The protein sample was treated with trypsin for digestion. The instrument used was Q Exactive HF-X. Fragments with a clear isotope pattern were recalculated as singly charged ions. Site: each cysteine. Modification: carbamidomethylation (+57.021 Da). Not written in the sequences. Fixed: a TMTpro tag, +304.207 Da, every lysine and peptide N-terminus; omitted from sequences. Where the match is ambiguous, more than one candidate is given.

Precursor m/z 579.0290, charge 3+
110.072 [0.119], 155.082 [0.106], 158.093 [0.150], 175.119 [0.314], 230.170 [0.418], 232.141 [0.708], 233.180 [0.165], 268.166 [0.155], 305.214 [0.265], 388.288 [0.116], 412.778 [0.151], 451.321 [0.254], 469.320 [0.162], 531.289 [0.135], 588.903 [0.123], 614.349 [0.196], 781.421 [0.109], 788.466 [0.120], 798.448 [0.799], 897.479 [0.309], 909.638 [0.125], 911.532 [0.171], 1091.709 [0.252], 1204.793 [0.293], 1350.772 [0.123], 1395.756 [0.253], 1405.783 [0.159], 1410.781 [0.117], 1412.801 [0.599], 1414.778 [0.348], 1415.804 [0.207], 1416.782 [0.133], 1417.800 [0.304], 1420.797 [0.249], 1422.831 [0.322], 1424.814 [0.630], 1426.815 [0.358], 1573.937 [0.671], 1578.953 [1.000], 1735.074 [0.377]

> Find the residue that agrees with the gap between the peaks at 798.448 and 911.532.
Between the peaks lies a gap of 113.084, matching leucine or isoleucine (L/I), for which the residue mass is 113.084.

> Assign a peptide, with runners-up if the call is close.
SKLPGIVAEGR
Certainty: near certain, 99%

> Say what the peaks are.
[(158.09, "y(1)-17"), (175.12, "y(1)"), (232.14, "y(2)"), (268.17, "int(LPG)"), (305.21, "tag ion"), (412.78, "b(2)^2"), (469.32, "b(3)^2"), (531.29, "y(5)"), (781.42, "y(8)-17"), (798.45, "y(8)"), (909.64, "a(3)"), (911.53, "y(9)"), (1091.71, "b(5)"), (1204.79, "b(6)"), (1735.07, "p")]

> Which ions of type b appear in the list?
b2, b3, b5 and b6.

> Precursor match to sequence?
The calculated m/z is 579.0289, so the error is +0.2 ppm.

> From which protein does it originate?
Antithrombin-III (SERPINC1, P01008), residues 381 to 391.

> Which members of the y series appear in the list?
y1, y2, y5, y8 and y9.